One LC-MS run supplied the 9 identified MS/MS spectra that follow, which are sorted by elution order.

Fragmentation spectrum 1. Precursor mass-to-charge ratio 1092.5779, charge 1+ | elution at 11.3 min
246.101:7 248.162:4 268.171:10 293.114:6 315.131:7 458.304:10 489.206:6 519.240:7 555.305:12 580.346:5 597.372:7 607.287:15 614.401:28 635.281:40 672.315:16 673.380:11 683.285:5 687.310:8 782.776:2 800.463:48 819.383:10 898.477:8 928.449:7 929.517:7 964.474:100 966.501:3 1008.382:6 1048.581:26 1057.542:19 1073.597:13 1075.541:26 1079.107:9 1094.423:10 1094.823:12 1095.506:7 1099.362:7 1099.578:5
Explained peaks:
  248.162 y2 +TK
  458.304 y4 +PL
  614.401 y5 +R
  800.463 y7 +GE
  929.517 y8 +E
  293.114 b2 +YE
  635.281 b5 +GER
  597.372 y5-NH3
  928.449 b8-H2O
  607.287 a5
  1075.541 precursor-NH3
Putative IDs: {"YEGERPLTK": 0.99}
Chemical formula: C48H77N13O16
Share of listed intensity explained: 38%
Bond coverage: 5 of 8
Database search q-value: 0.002
Protein: Endoplasmic reticulum chaperone BiP (HSPA5, P11021)
Residues whose order the peaks leave open: G3-E4, P6-L7, T8-K9

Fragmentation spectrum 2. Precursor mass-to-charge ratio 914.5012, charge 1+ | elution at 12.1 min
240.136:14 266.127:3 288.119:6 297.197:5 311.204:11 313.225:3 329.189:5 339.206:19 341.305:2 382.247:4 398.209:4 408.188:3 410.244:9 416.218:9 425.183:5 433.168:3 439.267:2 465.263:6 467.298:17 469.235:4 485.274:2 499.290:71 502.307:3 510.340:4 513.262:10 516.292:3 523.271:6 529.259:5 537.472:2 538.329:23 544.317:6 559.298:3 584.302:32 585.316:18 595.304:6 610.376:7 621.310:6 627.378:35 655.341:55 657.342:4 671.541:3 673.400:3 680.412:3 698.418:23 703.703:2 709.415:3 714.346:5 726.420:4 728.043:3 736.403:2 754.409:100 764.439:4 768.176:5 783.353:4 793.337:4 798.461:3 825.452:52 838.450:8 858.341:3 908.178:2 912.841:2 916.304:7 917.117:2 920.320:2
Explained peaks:
  499.290 y6
  627.378 y7 +K
  698.418 y8 +A
  288.119 b3 +SEA
  416.218 b4 +K
  513.262 b5 +P
  584.302 b6 +A
  655.341 b7 +A
  754.409 b8 +V
  825.452 b9 +A
  736.403 b8-H2O
  485.274 a5
  726.420 a8
  240.136 PAA internal
  297.197 AKP internal
  339.206 PAAV internal
  410.244 PAAVA internal
Putative IDs: {"SEAKPAAVAA": 0.99}
Chemical formula: C39H67N11O14
Share of listed intensity explained: 66%
Bond coverage: 8 of 9
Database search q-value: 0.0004
Protein: Talin-1 (TLN1, Q9Y490)
Residues whose order the peaks leave open: S1-E2

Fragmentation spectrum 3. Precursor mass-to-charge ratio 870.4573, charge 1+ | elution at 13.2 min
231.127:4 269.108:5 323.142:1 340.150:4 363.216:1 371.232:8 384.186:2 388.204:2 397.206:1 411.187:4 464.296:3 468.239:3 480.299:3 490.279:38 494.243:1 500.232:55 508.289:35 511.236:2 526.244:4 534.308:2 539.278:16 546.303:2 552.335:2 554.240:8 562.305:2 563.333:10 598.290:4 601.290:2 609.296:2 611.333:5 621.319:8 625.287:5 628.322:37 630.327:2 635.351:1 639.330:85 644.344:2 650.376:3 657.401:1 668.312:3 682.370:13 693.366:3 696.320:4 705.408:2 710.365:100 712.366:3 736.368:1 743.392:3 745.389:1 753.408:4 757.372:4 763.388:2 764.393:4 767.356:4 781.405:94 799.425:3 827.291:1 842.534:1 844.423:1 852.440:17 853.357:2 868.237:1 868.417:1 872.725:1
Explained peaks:
  500.232 y5
  628.322 y6 +K
  757.372 y7 +E
  371.232 b3 +LEK
  508.289 b4 +H
  639.330 b5 +M
  710.365 b6 +A
  781.405 b7 +A
  490.279 b4-H2O
  621.319 b5-H2O
  763.388 b7-H2O
  764.393 b7-NH3
  480.299 a4
  611.333 a5
  682.370 a6
  753.408 a7
  852.440 precursor-H2O
  269.108 HM internal
  340.150 HMA internal
  397.206 KHM internal
  411.187 HMAA internal
  468.239 KHMA internal
  526.244 EKHM internal
Putative IDs: {"LEKHMAAA": 0.99}
Chemical formula: C37H63N11O11S
Share of listed intensity explained: 82%
Bond coverage: 7 of 7
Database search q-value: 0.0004
Protein: Ribosome-binding protein 1 (RRBP1, Q9P2E9)
Residues whose order the peaks leave open: none

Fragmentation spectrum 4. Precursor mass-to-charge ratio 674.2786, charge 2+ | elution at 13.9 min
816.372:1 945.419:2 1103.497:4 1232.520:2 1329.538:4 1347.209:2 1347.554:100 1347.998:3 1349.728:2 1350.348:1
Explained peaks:
  816.372 y7
  945.419 y8 +E
  1103.497 y10 +SA
  1232.520 y11 +E
  1347.554 precursor
Putative IDs: {"DESAENCDKSLH": 0.90}
Chemical formula: C52H82N16O24S
Share of listed intensity explained: 90%
Bond coverage: 4 of 11
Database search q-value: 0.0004
Protein: Albumin (ALB, P02768)
Residues whose order the peaks leave open: S3-A4, N6-H12

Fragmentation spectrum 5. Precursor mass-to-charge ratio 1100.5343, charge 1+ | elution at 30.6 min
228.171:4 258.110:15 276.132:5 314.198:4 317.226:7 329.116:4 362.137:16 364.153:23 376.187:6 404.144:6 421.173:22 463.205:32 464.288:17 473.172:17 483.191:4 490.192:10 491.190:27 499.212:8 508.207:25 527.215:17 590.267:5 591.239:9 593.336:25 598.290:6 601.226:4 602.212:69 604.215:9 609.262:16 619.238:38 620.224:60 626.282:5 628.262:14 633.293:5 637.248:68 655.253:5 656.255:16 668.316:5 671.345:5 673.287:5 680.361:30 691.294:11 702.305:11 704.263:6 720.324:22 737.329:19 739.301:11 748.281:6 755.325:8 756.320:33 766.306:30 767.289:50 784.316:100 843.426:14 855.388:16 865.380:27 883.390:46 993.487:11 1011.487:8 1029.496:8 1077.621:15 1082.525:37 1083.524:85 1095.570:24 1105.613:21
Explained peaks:
  317.226 y3 +VKA
  464.288 y4 +F
  593.336 y5 +E
  680.361 y6 +S
  843.426 y7 +Y
  258.110 b2 +QE
  421.173 b3 +Y
  508.207 b4 +S
  637.248 b5 +E
  784.316 b6 +F
  883.390 b7 +V
  1011.487 b8 +K
  490.192 b4-H2O
  619.238 b5-H2O
  620.224 b5-NH3
  766.306 b6-H2O
  767.289 b6-NH3
  865.380 b7-H2O
  993.487 b8-H2O
  609.262 a5
  756.320 a6
  855.388 a7
  1082.525 precursor-H2O
  1083.524 precursor-NH3
  228.171 VK internal
  364.153 SEF internal
  376.187 EFV internal
  527.215 YSEF internal
Putative IDs: {"QEYSEFVKA": 0.99}
Chemical formula: C50H73N11O17
Share of listed intensity explained: 65%
Bond coverage: 7 of 8
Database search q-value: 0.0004
Protein: Rho GTPase-activating protein 29 (ARHGAP29, Q52LW3)
Residues whose order the peaks leave open: Q1-E2

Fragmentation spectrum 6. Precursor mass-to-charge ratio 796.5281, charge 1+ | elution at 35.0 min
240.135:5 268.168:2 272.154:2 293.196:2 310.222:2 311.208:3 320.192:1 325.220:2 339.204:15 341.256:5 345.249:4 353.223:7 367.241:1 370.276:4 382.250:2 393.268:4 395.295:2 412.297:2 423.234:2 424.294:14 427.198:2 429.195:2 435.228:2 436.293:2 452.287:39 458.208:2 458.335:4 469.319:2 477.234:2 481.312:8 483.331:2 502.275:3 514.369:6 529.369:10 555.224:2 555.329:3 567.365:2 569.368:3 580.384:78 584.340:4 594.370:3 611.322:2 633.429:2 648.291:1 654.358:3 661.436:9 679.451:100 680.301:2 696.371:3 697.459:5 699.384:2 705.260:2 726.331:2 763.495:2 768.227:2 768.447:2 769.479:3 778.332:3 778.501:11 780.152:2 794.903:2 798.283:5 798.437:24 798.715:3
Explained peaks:
  345.249 y3 +KVV
  458.335 y4 +L
  529.369 y5 +A
  697.459 y7 +PA
  268.168 b3 +VPA
  339.204 b4 +A
  452.287 b5 +L
  580.384 b6 +K
  679.451 b7 +V
  661.436 b7-H2O
  311.208 a4
  424.294 a5
  240.135 PAA internal
  341.256 LKV internal
  353.223 PAAL internal
  412.297 ALKV internal
  481.312 PAALK internal
Putative IDs: {"VPAALKVV": 0.99}
Chemical formula: C38H69N9O9
Share of listed intensity explained: 69%
Bond coverage: 6 of 7
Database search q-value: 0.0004
Residues whose order the peaks leave open: P2-A3

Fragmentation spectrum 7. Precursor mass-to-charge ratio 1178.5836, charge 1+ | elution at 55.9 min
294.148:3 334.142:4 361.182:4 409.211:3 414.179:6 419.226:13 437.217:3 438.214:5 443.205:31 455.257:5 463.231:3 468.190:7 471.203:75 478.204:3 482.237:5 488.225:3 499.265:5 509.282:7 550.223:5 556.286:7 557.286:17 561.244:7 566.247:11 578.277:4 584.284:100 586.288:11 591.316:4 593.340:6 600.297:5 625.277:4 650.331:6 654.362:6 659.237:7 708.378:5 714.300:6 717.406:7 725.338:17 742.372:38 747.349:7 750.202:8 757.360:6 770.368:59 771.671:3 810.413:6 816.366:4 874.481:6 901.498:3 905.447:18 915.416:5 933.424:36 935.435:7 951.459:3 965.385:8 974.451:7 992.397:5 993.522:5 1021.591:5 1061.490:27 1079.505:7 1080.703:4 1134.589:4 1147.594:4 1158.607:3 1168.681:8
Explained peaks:
  409.211 y3 +YQV
  708.378 y5 +LW
  334.142 b3 +GEF
  471.203 b4 +H
  584.284 b5 +L
  770.368 b6 +W
  933.424 b7 +Y
  1061.490 b8 +Q
  915.416 b7-H2O
  443.205 a4
  556.286 a5
  742.372 a6
  905.447 a7
  414.179 EFH internal
  463.231 LWY internal
  600.297 HLWY internal
Putative IDs: {"GEFHLWYQV": 0.99}
Chemical formula: C58H75N13O14
Share of listed intensity explained: 59%
Bond coverage: 6 of 8
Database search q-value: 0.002
Protein: Tetratricopeptide repeat protein 7A (TTC7A, Q9ULT0)
Residues whose order the peaks leave open: G1-F3

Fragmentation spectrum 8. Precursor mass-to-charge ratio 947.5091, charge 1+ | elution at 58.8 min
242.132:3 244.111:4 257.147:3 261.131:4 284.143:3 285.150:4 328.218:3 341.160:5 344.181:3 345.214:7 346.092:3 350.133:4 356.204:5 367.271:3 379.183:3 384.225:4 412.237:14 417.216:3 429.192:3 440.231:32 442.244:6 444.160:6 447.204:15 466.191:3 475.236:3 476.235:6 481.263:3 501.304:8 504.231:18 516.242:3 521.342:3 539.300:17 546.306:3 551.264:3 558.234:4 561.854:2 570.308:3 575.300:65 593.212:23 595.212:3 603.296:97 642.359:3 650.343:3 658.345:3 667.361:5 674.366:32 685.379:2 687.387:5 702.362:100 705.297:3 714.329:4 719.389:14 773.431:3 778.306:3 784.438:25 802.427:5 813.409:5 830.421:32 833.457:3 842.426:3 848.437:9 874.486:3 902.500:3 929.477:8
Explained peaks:
  345.214 y3 +VQV
  501.304 y5 +GV
  687.387 y6 +W
  784.438 y7 +P
  447.204 b3 +YPW
  504.231 b4 +G
  603.296 b5 +V
  702.362 b6 +V
  830.421 b7 +Q
  476.235 a4
  575.300 a5
  674.366 a6
  802.427 a7
  244.111 WG internal
  284.143 PW internal
  341.160 PWG internal
  384.225 GVVQ internal
  440.231 PWGV internal
  442.244 WGVV internal
  539.300 PWGVV internal
  667.361 PWGVVQ internal
Putative IDs: {"YPWGVVQV": 0.99}
Chemical formula: C47H66N10O11
Share of listed intensity explained: 72%
Bond coverage: 7 of 7
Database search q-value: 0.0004
Residues whose order the peaks leave open: none

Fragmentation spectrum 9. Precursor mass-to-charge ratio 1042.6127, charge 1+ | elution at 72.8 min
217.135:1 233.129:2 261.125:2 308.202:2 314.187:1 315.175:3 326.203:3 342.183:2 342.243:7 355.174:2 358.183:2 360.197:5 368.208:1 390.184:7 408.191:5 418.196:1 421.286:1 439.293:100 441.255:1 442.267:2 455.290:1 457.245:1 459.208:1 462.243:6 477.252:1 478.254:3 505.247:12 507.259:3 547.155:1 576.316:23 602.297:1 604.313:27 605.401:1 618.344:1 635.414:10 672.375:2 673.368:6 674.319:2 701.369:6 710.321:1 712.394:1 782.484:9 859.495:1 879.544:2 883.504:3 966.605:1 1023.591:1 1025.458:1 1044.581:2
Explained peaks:
  342.243 y3 +PLL
  439.293 y4 +P
  635.414 y6 +PV
  782.484 y7 +F
  879.544 y8 +P
  261.125 b2 +YP
  408.191 b3 +F
  505.247 b4 +P
  604.313 b5 +V
  701.369 b6 +P
  421.286 y4-H2O
  233.129 a2
  477.252 a4
  576.316 a5
  673.368 a6
  308.202 PPL internal
  342.183 PFP internal
  441.255 PFPV internal
Putative IDs: {"YPFPVPPLL": 0.99}
Chemical formula: C55H79N9O11
Share of listed intensity explained: 78%
Bond coverage: 6 of 8
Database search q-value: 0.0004
Protein: Double-stranded RNA-binding protein Staufen homolog 1 (STAU1, O95793)
Residues whose order the peaks leave open: P7-L9

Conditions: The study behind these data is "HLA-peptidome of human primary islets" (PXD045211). The sample originates from Homo sapiens. The study asks how interferon-alpha changes the HLA class I peptide repertoire presented by pancreatic beta cells, relevant to type 1 diabetes. This dataset holds the validation arm: HLA-I-bound peptides eluted from untreated primary human islet preparations from two non-diabetic donors, each injected twice. Experimental condition: material: pancreatic islets; clinical group: non-diabetic donor; treatment: none (untreated); extract: HLA class I-bound peptides (W6/32 immunoprecipitation). The samples were not digested with a protease. The spectra were recorded on timsTOF SCP.